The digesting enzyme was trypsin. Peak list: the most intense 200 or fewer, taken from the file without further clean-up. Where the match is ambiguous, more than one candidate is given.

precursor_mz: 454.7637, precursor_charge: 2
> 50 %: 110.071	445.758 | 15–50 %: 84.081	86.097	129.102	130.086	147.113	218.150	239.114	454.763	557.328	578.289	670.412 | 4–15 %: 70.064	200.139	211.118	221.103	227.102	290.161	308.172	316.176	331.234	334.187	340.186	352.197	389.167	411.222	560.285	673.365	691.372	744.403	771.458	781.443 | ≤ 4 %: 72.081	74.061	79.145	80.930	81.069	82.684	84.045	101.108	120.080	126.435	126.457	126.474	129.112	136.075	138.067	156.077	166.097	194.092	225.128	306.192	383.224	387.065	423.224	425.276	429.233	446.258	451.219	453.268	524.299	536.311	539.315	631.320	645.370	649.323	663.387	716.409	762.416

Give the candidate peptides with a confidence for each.
#1 HTIPELAK | firm, 99%

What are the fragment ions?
{"147.113": "y1", "218.150": "y2", "331.234": "y3", "557.328": "y5", "670.412": "y6", "771.458": "y7", "239.114": "b2", "352.197": "b3", "225.128": "b4++", "578.289": "b5", "691.372": "b6", "762.416": "b7", "129.102": "y1-H2O", "130.086": "y1-NH3", "200.139": "y2-H2O", "539.315": "y5-H2O", "221.103": "b2-H2O", "334.187": "b3-H2O", "560.285": "b5-H2O", "673.365": "b6-H2O", "744.403": "b7-H2O", "211.118": "a2", "445.758": "parent-H2O++", "454.763": "parent++", "227.102": "internal-PE", "340.186": "internal-IPE", "411.222": "internal-PELA", "453.268": "internal-IPEL", "70.064": "immonium P", "74.061": "immonium T", "84.045": "immonium E-H2O", "84.081": "immonium K-NH3", "86.097": "immonium L/I", "101.108": "immonium K", "110.071": "immonium H", "446.258": "parent-H2O++ isotope"}

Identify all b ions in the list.
b2, b3, b4, b5, b6 and b7.

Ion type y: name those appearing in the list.
y1, y2, y3, y5, y6 and y7.

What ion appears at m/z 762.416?
It is b7 at m/z 762.416: the first 7 residues (HTIPELA), charge 1+.

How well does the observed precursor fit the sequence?
The calculated m/z equals 454.7636; accordingly, the error equals +0.1 ppm.